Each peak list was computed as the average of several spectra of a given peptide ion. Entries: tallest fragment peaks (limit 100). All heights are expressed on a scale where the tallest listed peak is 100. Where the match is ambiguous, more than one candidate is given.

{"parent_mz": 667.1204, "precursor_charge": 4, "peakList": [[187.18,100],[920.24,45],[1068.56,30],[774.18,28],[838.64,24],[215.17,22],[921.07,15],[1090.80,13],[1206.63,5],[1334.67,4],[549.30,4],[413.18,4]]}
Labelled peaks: y9 1068.56 | y11 1334.67 | y13²⁺ 774.18 | y14²⁺ 838.64 | y15²⁺ 920.24 | y18²⁺ 1090.80 | b2 215.17 | a2 or y3²⁺ 187.18
Match: TLSALEVLYELVEHPHSNIFLLK (0.90)
Modifications: none
Calculated mass: 2664.4527 Da

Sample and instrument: Derived from Zea mays. Fragmentation technique: HCD. MS2 resolution: low (0.5 m/z tolerance).